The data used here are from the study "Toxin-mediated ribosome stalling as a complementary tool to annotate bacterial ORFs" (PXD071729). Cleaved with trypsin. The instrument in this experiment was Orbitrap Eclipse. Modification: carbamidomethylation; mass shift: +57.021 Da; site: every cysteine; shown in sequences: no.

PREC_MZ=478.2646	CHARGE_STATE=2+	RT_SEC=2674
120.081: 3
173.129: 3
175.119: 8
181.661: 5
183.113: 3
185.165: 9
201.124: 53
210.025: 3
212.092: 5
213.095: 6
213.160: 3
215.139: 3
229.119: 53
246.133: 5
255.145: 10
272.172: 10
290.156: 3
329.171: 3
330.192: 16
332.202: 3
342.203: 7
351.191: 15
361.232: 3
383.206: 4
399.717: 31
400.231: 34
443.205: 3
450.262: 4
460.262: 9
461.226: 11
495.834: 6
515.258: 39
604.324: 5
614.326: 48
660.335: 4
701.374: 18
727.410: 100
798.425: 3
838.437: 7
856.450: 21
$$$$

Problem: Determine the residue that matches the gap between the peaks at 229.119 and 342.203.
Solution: The observed gap, 113.084, agrees with the residue mass of leucine or isoleucine (L/I), 113.084.

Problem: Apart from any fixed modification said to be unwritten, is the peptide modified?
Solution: No modifications to list.

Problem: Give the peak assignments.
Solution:
175.119	y1 +R
272.172	y2 +P
400.231	y3 +Q
515.258	y4 +D
614.326	y5 +V
727.410	y6 +L
856.450	y7 +E
229.119	b2 +VE
342.203	b3 +L
255.145	y2-NH3
383.206	y3-NH3
838.437	y7-H2O
201.124	a2
185.165	int. LV-CO
213.160	int. LV

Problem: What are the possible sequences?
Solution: VELVDQPR
Assignment confidence: 0.99

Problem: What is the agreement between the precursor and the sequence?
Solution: From the calculated m/z, 478.2640, an error of +1.3 ppm follows.

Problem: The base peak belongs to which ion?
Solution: m/z 727.410 is y6: the last 6 residues (LVDQPR), charge 1+.

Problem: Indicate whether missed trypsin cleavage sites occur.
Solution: Missed sites: 0.

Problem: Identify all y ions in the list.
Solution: y1, y2, y3, y4, y5, y6 and y7.